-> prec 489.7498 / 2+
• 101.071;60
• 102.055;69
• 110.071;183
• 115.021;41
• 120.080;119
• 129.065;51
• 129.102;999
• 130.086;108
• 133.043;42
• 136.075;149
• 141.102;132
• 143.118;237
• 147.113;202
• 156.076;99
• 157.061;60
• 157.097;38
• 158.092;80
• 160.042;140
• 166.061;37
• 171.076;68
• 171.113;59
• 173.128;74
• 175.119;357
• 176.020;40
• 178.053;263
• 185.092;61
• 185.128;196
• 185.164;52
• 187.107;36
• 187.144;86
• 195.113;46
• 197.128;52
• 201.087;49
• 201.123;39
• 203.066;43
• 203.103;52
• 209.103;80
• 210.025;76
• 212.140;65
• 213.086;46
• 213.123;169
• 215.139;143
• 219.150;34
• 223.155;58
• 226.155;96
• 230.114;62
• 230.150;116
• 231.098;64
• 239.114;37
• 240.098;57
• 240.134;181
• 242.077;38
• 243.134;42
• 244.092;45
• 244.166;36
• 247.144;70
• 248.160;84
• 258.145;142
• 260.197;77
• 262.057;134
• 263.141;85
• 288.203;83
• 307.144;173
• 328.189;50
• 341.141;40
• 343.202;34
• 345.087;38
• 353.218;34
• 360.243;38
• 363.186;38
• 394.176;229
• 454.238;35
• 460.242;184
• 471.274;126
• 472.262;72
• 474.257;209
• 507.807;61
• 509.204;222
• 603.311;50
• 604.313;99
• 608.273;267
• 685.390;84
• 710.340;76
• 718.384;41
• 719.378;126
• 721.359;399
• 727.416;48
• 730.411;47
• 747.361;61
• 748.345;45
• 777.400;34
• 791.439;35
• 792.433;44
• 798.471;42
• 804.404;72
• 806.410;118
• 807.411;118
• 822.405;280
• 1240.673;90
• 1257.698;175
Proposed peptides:
1) [Carbamidomethyl]-VTLVDSC[Carbamidomethyl]K: strong, 85%
2) anything else: very weak, 15%
PTMs: carbamidomethylation on the N-terminus and carbamidomethylation on C7; Chemical formula: C40H71N11O15S; Matched intensity: 33%; Bond coverage: 7 of 7; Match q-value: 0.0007
What each peak is:
* 129.102 = a1+
* 130.086 = y1-NH3+
* 133.043 = imm. C(cam)
* 147.113 = y1+
* 157.097 = b1+
* 230.150 = a2+
* 240.134 = b2-H2O+
* 258.145 = b2+
* 307.144 = y2+
* 328.189 = internal-LVD
* 353.218 = b3-H2O+
* 394.176 = y3+
* 509.204 = y4+
* 608.273 = y5+
* 721.359 = y6+
* 822.405 = y7+

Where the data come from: Material from Mus musculus was analysed. For digestion, trypsin was used. The mass spectrometer used for acquisition was Orbitrap Fusion Lumos. Charge deconvolution was applied to those fragments whose charge was readable.